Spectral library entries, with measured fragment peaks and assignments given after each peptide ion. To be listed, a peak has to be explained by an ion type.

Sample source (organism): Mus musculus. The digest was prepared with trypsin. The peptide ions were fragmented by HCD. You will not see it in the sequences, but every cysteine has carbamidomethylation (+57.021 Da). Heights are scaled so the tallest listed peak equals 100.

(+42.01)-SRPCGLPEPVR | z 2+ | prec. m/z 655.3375
• 175.119/100 y1
• 371.239/80 y3
• 939.431/69 b8
• 1024.524/42 y9
• 286.150/37 b2
• 512.765/33 y9++
• 713.338/28 b6
• 354.211/26 y3-NH3
• 597.339/22 y5
• 112.087/21 immonium R-NH3
• 1135.543/20 b10
• 911.435/19 a8
• 767.436/12 y7
Confidence in the match: probable

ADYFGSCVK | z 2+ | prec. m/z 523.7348
• 136.076/100 immonium Y
• 129.102/85 y1-H2O
• 550.264/40 y5
• 147.112/36 y1
• 120.081/31 immonium F
• 84.081/27 immonium K-NH3
• 697.332/23 y6
• 130.086/21 y1-NH3
• 187.072/10 b2
• 159.076/10 a2
• 350.133/8 b3
• 133.043/8 immonium C(cam)
• 860.391/7 y7
• 246.181/7 y2
• 475.237/5 y4-H2O
Confidence in the match: secure

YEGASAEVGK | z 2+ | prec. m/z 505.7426
• 136.076/100 immonium Y
• 265.118/57 a2
• 129.102/38 y1-H2O
• 718.373/28 y8
• 84.081/23 immonium K-NH3
• 293.113/18 b2
• 147.113/16 y1
• 204.134/14 y2
• 303.203/13 y3
• 590.316/10 y6
• 130.087/8 y1-NH3
• 847.416/7 y9
• 102.055/7 immonium E
• 350.133/7 b3
• 497.229/6 precursor-NH3++
• 72.081/6 immonium V
• 503.279/5 y5
• 84.045/4 immonium E-H2O
Confidence in the match: secure

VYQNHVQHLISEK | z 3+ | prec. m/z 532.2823
• 129.102/100 y1-H2O
• 136.076/55 immonium Y
• 147.113/32 y1
• 235.144/24 a2
• 748.387/22 y12++
• 363.188/19 y3
• 130.087/18 y1-NH3
• 110.072/17 immonium H
• 458.262/12 y4-H2O
• 602.826/11 y10++
• 657.848/10 y11-H2O++
• 476.275/10 y4
• 545.804/9 y9++
• 499.258/7 y12+++
• 258.145/6 y2-H2O
• 854.468/6 y7
• 642.299/5 b5
Confidence in the match: secure